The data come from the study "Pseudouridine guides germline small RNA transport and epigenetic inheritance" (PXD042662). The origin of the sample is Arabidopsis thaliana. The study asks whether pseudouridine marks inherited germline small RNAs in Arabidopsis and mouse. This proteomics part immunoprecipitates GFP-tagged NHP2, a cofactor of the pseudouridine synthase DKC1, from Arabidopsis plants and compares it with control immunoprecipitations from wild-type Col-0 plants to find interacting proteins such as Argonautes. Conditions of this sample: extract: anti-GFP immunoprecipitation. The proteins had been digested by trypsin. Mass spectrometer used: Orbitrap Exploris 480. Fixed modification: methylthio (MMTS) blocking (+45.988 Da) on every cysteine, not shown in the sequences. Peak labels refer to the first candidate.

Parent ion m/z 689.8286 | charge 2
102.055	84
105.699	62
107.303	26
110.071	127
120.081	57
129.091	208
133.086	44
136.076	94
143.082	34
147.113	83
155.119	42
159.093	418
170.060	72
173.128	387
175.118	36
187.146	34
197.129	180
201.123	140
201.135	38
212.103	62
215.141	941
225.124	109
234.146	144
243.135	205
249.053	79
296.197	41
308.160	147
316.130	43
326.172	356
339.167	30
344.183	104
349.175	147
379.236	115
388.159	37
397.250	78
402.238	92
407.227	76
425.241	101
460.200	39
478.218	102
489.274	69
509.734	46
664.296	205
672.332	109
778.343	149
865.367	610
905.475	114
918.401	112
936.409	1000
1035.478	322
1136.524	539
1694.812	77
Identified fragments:
y1: 147.113
y2: 234.146
y3: 349.175
y4: 478.218
y5: 664.296
y6: 778.343
y7: 865.367
y8: 936.409
y9: 1035.478
y10: 1136.524
b2: 243.135
b3: 344.183
y8-H2O: 918.401
y9-NH3++: 509.734
b2-H2O: 225.124
b3-H2O: 326.172
b4-H2O: 425.241
a1: 102.055
a2: 215.141
int(TV-CO): 173.128
int(TV): 201.123
int(WE): 316.130
W immonium: 159.093
ID: EITVASNWEDSK, secure, 99%
Bonds covered: 10 of 11
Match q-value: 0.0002
Observed mass: 1377.643 Da
Residues whose order the peaks leave open: E1-I2